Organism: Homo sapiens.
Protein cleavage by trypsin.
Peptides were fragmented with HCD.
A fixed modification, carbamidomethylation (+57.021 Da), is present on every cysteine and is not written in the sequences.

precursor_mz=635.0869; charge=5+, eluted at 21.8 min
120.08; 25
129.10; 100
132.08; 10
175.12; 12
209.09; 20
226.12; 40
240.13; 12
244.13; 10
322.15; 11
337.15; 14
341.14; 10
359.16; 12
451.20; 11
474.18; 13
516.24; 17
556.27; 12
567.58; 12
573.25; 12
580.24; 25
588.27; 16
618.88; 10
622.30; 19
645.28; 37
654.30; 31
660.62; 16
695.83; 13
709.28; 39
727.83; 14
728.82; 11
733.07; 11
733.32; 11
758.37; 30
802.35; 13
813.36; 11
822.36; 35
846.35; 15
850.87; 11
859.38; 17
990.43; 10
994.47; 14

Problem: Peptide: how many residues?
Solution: Residues: 26.

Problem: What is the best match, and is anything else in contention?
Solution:
- DKDDKEDEKEKDAGNFDQNKLEEEM[Oxidation]R 99%

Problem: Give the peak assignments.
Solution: 226.12 b2-18; 709.28 y5; 645.28 y5-64; 822.36 y6; 654.30 y10^2; 758.37 y6-64; 580.24 y4; 120.08 immonium F; 622.30 y10-64^2; 516.24 y4-64; 859.38 b15^2; 660.62 b17^3; 588.27 y9-17^2; 846.35 b7; 727.83 y11^2; 474.18 b4; 802.35 b14^2; 695.83 y11-64^2; 175.12 y1; 359.16 b3; 573.25 b15^3; 850.87 b15-17^2; 322.15 y2; 813.36 y13^2; 451.20 y3; 990.43 b17^2; 341.14 b3-18; 244.13 b2

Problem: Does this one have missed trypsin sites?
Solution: 5 in total, after K2, K5, K9, K11 and K20.

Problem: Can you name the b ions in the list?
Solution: b2, b3, b4, b7, b14, b15 and b17.